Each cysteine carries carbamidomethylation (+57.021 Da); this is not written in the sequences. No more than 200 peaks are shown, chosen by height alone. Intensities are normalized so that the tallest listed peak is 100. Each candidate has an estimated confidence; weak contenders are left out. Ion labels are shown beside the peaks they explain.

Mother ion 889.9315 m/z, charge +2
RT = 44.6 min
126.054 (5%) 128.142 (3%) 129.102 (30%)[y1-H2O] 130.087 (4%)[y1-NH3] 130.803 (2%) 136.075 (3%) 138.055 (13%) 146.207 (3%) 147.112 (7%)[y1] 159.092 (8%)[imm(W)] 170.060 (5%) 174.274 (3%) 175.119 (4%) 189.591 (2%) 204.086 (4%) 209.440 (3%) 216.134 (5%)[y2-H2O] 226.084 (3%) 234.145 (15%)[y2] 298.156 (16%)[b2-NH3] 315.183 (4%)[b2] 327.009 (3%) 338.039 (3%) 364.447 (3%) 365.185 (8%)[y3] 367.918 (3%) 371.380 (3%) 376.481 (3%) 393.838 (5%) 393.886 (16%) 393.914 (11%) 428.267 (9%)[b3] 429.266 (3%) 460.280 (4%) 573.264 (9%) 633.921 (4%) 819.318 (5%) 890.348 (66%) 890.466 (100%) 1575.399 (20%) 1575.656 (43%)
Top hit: WKLSESHNFDAVMSK 0.90
Mods: none
Formula: C79H119N21O24S
Share of listed intensity explained: 23%
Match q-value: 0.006
Neutral mass: 1777.848 Da
Stretches of unproven order: W1-K2, S4-V12

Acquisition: Source organism: Schistosoma mansoni. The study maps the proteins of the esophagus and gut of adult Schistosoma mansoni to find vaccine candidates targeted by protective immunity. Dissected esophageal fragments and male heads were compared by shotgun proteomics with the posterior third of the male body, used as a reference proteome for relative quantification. Conditions of this sample: material: esophageal fragment; time: adult, 45 days after mouse infection. Digestion was done with trypsin.